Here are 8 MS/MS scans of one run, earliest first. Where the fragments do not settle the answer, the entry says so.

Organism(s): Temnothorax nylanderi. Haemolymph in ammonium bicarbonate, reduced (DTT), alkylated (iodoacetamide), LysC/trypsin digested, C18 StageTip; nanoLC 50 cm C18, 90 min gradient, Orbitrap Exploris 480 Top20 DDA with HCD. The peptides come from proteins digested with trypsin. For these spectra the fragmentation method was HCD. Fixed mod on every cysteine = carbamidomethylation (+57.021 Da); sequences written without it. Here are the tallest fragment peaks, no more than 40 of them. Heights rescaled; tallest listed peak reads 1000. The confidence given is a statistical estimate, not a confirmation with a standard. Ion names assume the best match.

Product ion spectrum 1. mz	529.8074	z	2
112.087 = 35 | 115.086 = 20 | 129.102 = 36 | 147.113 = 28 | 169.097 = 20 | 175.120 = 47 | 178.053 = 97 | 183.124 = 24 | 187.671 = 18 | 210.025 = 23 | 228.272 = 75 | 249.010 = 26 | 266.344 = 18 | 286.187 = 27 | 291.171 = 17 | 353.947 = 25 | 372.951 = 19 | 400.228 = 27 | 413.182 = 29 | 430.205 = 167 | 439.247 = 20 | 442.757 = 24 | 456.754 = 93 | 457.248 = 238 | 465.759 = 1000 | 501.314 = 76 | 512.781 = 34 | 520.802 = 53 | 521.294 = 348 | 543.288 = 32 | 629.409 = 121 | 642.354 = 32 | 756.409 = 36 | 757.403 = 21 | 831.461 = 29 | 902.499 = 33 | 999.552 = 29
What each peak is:
112.087	imm. R-NH3
129.102	y1-H2O
147.113	y1
286.187	y2-NH3
400.228	y3-NH3
413.182	b4-NH3
430.205	b4
442.757	y8-H2O²⁺
456.754	b8²⁺
520.802	parent-H2O²⁺
521.294	parent-NH3²⁺
543.288	b5
629.409	y5
642.354	b6
756.409	b7
831.461	y7
902.499	y8
Candidates, best first:
1. RASDLVNRK | 98%
Mods: none
Chemical formula: C43H79N17O14
Cleavages seen: 7 of 8
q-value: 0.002
Observed mass: 1057.600 Da

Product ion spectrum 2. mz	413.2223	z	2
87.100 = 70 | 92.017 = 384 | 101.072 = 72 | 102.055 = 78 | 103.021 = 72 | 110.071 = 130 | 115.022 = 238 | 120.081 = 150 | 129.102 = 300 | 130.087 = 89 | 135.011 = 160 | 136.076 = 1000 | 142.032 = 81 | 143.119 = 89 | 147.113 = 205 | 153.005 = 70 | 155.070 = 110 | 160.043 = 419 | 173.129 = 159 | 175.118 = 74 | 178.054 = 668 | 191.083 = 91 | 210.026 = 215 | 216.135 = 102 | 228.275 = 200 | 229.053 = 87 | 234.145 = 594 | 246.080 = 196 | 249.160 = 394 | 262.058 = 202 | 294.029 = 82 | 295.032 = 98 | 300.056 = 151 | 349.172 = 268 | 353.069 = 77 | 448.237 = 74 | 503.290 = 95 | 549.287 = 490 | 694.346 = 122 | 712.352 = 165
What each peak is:
129.102	y1-H2O
130.087	y1-NH3
136.076	imm. Y
147.113	y1
216.135	y2-H2O
234.145	y2
249.160	a2
349.172	y3
448.237	y4
549.287	y5
694.346	y6-H2O
712.352	y6
Candidates, best first:
1. LYTVDSK | 98%
Mods: none
Chemical formula: C37H60N8O13
Cleavages seen: 6 of 6
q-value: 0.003
Observed mass: 824.430 Da

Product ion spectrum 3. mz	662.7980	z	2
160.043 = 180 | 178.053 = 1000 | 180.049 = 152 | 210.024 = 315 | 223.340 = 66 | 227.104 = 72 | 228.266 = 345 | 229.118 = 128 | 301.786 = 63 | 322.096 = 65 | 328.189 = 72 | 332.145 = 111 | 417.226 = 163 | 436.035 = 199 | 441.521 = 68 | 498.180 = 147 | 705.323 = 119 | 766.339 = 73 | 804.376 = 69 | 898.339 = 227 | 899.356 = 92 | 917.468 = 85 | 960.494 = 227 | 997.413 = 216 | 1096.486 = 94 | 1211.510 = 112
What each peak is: none made
Candidates, best first: unassigned
Observed mass: 1323.581 Da

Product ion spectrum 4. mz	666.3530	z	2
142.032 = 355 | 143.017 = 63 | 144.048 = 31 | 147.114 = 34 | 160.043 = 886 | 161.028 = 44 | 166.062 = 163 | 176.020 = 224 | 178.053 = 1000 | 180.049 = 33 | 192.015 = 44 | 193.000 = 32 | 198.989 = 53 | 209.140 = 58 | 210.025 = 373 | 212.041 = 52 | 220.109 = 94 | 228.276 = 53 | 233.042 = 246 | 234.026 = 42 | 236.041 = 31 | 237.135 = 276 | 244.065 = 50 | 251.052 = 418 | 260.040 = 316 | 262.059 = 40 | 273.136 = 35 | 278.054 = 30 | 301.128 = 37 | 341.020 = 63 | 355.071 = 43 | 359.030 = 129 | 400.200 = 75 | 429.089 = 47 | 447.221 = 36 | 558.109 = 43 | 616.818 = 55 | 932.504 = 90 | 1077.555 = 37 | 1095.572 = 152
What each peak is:
147.114	y1
209.140	a2
237.135	b2
400.200	b3
447.221	y4
616.818	y11²⁺
932.504	y9
1077.555	y10-H2O
1095.572	y10
Candidates, best first:
1. VHYTGTLLNGEK | 85%
2. something unlisted | 15%
Mods: none
Chemical formula: C59H94N16O19
Cleavages seen: 5 of 11
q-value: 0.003
Observed mass: 1330.691 Da

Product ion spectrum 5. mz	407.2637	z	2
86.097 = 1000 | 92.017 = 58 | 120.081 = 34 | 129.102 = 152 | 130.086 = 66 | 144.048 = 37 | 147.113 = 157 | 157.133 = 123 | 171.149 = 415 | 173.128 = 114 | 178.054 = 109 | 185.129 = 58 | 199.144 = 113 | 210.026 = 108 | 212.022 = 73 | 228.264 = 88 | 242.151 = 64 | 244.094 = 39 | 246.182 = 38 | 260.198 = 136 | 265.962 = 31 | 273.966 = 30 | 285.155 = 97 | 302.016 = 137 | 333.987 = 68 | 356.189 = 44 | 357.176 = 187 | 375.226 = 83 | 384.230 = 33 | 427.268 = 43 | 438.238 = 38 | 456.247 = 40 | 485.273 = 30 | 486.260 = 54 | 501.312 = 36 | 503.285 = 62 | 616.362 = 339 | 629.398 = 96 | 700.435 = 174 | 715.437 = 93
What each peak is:
86.097	imm. L/I
129.102	y1-H2O
130.086	y1-NH3
147.113	y1
157.133	a2
185.129	b2
242.151	b3
246.182	y2
285.155	internal-GNL
356.189	b4
629.398	y6
700.435	y7
Candidates, best first:
1. IAGNLVVK | 90%
Mods: none
Chemical formula: C37H68N10O10
Cleavages seen: 6 of 7
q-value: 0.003
Observed mass: 812.513 Da

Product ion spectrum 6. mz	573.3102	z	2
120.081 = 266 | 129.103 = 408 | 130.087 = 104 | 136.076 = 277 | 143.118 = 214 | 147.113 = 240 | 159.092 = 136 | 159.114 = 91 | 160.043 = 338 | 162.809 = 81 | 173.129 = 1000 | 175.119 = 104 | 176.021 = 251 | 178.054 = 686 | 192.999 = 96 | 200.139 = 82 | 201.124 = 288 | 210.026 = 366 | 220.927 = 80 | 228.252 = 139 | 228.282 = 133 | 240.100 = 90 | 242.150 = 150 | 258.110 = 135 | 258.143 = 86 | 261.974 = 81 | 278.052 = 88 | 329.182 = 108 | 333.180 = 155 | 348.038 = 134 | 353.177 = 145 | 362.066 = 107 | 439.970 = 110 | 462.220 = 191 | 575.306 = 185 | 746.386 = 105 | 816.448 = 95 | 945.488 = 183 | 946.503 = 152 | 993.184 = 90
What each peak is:
129.103	y1-H2O
130.087	y1-NH3
147.113	y1
173.129	a2
201.124	b2
333.180	y3
462.220	y4
575.306	y5
816.448	y7
945.488	y8
Candidates, best first:
1. SIEQILEADK | 90%
Mods: none
Chemical formula: C49H84N12O19
Cleavages seen: 6 of 9
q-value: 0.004
Observed mass: 1144.606 Da

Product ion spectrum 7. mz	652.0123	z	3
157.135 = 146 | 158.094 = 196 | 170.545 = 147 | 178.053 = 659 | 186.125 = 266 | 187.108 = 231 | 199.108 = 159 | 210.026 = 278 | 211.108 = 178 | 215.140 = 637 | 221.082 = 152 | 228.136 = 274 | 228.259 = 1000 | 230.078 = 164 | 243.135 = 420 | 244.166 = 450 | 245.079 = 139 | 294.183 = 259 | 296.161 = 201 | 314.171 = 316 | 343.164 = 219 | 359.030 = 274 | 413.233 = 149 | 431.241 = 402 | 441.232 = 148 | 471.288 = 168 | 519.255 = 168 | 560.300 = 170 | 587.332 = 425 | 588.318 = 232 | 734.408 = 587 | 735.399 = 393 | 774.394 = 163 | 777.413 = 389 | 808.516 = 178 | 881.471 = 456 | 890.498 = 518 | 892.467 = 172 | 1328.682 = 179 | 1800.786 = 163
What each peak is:
211.108	b2-NH3
228.136	b2
294.183	y2
343.164	b3
413.233	y3-H2O
431.241	y3
441.232	y7²⁺
587.332	y5
734.408	y6
881.471	y7
Candidates, best first:
1. INDVGKFDALFFGVHFK | 99%
Mods: none
Chemical formula: C95H136N22O23
Cleavages seen: 7 of 16
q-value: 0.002
Observed mass: 1953.015 Da

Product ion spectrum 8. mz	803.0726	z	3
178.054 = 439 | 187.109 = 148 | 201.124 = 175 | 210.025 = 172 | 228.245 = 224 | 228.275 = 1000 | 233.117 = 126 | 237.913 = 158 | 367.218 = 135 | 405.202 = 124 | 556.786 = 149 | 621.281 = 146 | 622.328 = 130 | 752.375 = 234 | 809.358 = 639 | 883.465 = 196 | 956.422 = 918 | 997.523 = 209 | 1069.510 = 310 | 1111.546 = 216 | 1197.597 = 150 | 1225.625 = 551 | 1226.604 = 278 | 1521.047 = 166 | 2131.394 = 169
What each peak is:
187.109	internal-VS
201.124	a2
405.202	y3
621.281	y5
752.375	b7-H2O
809.358	y7
883.465	b8
956.422	y8
1069.510	y9
1225.625	b11
Candidates, best first:
1. EVSFHGILLDNLLFSTTDEEK | 90%
Mods: none
Chemical formula: C108H167N25O37
Cleavages seen: 7 of 20
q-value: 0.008
Observed mass: 2406.196 Da